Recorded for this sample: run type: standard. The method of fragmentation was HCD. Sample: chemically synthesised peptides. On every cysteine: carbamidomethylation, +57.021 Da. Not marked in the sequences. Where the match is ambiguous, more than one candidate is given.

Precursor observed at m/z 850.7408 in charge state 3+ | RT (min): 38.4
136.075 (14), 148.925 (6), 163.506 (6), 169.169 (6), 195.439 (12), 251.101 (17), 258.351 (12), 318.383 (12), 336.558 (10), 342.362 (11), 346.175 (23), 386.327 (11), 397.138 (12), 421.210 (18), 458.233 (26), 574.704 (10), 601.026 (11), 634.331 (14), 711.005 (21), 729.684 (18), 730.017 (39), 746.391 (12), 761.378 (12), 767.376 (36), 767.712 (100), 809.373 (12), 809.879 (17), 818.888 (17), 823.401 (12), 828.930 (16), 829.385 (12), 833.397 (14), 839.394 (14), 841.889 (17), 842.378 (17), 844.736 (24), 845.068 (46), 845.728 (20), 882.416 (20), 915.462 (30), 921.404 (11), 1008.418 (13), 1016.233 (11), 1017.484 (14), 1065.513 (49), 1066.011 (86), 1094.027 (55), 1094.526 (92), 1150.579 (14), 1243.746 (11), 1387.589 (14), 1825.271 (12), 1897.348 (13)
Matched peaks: 915.462 = y9, 458.233 = y9++, 1065.513 = y20++, 1094.027 = y21++, 729.684 = y21+++, 1150.579 = y22++, 767.376 = y22+++, 251.101 = b2, 421.210 = b4, 346.175 = b3-H2O, 809.373 = b15-H2O++, 809.879 = b15-NH3++, 844.736 = precursor-H2O+++, 845.068 = precursor-NH3+++, 136.075 = immonium Y, 730.017 = y21+++ isotope, 1066.011 = y20++ isotope, 1094.526 = y21++ isotope
First choice: YSIGPGNVNNHFTFSPNAGSNVTR
Match probability: 60%
Measured neutral mass: 2549.201 Da